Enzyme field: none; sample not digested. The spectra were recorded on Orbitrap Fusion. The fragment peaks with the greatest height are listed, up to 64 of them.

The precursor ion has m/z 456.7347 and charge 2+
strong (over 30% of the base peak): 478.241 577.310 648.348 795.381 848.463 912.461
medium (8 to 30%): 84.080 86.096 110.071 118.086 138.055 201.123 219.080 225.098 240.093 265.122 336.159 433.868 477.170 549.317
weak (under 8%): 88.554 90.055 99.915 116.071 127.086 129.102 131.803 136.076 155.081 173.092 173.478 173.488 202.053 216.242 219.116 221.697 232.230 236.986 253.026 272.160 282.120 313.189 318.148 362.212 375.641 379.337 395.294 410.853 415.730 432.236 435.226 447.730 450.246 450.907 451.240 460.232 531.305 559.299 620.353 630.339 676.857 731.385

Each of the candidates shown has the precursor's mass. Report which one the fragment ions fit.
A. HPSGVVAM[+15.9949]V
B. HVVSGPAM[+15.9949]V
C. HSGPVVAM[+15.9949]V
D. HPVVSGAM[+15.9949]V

It's C: HSGPVVAM[+15.9949]V.

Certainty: 0.99
Interpreted peaks: 118.09 y1 | 265.12 y2 | 336.16 y3 | 435.23 y4 | 225.10 b2 | 282.12 b3 | 478.24 b5 | 577.31 b6 | 648.35 b7 | 795.38 b8 | 201.12 y2-CH4SO | 272.16 y3-CH4SO | 318.15 y3-H2O | 460.23 b5-H2O | 559.30 b6-H2O | 630.34 b7-H2O | 731.39 b8-CH4SO | 450.25 a5 | 549.32 a6 | 620.35 a7 | 447.73 p-H2O^2 | 912.46 p | 127.09 int. GP-CO | 155.08 int. GP | 219.08 int. AM[+15.9949] | 110.07 imm H